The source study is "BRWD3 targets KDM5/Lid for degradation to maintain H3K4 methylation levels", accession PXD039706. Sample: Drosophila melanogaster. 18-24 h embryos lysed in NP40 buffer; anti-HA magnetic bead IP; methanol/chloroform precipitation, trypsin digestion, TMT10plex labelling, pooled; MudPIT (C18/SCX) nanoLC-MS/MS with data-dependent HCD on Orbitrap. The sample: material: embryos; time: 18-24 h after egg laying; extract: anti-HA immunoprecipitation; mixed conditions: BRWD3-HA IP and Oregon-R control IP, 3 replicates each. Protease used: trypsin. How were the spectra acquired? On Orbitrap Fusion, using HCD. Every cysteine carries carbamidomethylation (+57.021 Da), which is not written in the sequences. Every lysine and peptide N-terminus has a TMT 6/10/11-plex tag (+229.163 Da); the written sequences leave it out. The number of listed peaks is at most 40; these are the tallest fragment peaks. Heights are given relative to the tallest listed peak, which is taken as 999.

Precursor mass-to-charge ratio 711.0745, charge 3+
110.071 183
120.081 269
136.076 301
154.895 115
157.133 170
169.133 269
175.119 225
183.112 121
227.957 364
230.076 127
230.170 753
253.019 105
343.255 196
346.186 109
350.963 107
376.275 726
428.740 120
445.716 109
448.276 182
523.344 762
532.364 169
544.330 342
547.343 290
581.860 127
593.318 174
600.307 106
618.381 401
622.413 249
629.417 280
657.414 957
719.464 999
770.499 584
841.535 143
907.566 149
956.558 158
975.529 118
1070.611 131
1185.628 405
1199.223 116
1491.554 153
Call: LSNLLADNDVQPVFK
Certainty: 0.99
Other candidates: -
Intensity explained: 62% | Bonds covered: 12 of 14 | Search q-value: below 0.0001 | Measured neutral mass: 2130.202 Da
Peak assignments:
110.071 183 ?
120.081 269 imm F
136.076 301 ?
154.895 115 ?
157.133 170 ?
169.133 269 ?
175.119 225 ?
183.112 121 ?
227.957 364 ?
230.076 127 DN internal
230.170 753 intact tag
253.019 105 ?
343.255 196 b1
346.186 109 ?
350.963 107 ?
376.275 726 y1
428.740 120 ?
445.716 109 ?
448.276 182 ?
523.344 762 y2
532.364 169 ?
544.330 342 b3
547.343 290 ?
581.860 127 ?
593.318 174 ?
600.307 106 ?
618.381 401 ?
622.413 249 y3
629.417 280 a4
657.414 957 b4
719.464 999 y4
770.499 584 b5
841.535 143 b6
907.566 149 ?
956.558 158 b7
975.529 118 ?
1070.611 131 b8
1185.628 405 b9
1199.223 116 ?
1491.554 153 ?